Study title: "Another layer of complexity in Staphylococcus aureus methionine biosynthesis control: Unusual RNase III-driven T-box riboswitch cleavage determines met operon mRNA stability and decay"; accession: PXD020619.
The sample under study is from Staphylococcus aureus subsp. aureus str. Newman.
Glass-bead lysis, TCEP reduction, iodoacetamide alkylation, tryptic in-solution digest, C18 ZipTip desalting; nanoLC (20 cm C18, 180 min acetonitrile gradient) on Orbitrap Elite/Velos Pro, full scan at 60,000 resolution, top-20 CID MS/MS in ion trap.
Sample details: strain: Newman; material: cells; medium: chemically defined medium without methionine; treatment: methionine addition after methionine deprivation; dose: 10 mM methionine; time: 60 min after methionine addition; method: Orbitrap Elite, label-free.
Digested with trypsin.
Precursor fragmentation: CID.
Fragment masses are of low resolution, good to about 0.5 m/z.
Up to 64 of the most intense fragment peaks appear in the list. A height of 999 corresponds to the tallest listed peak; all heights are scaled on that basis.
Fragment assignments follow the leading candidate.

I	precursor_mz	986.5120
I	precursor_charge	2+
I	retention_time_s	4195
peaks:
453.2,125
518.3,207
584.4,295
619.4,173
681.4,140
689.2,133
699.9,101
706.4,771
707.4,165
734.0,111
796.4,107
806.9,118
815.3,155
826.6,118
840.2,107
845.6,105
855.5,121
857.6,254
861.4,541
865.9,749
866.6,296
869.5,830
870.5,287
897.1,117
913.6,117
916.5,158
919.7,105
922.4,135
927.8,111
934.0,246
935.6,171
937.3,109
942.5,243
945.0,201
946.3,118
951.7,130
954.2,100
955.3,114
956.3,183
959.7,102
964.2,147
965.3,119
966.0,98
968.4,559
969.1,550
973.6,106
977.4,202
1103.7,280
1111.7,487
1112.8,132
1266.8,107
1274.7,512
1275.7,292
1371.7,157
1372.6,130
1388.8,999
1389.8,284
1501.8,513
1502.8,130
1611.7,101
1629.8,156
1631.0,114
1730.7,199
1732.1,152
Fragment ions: 518.3 [y5]; 619.4 [y6 +T]; 706.4 [y7 +S]; 869.5 [y8 +Y]; 1111.7 [y10 +EL]; 1274.7 [y11 +Y]; 1388.8 [y12 +N]; 1501.8 [y13 +L]; 1629.8 [y14 +Q]; 865.9 [y15 2+ +T]; 922.4 [y16 2+ +L]; 584.4 [b5]; 861.4 [b7 +NY]; 1103.7 [b9 +EL]; 1371.7 [y12-NH3]; 453.2 [b4-H2O]; 681.4 [b6-NH3]; 977.4 [precursor-H2O 2+]; 707.4 [y7 iso1]; 870.5 [y8 iso1]; 1112.8 [y10 iso1]; 1275.7 [y11 iso1]; 1372.6 [y12-NH3 iso1]; 1389.8 [y12 iso1]; 1502.8 [y13 iso1]; 1631.0 [y14 iso1]
Match: [+57.0215]-ALTQLNYELYSTGGTKR
Estimated probability: 0.85
Chemical formula: C86H138N24O29
Precursor mass error: +1.7 ppm
Cleavages seen: 11 of 16
Protein match: Bifunctional purine biosynthesis protein PurH (purH, A6QFT1)
Protein positions: 20-36
Organism: Staphylococcus aureus
Measured neutral mass: 1971.009 Da
Stretches of unproven order: E8-L9, G13-R17